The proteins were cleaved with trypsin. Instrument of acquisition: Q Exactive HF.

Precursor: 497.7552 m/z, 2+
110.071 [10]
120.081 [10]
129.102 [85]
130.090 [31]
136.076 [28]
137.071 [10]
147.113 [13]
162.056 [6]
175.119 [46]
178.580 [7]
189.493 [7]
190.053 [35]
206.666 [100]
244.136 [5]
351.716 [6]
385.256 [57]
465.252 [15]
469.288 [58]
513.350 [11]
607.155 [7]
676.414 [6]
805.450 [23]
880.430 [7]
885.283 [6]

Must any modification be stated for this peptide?
Yes, modified as follows: acetylation on the N-terminus and oxidation on M1.

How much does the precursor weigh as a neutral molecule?
A neutral mass of 993.496 Da follows from (m/z − 1.00728) × 2.

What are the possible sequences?
[+42.0106]-M[+15.9949]EYKPIR 99%

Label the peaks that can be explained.
  136.076 imm. Y
  162.056 a1
  175.119 y1
  190.053 b1
  385.256 y3
  513.350 y4
  676.414 y5
  805.450 y6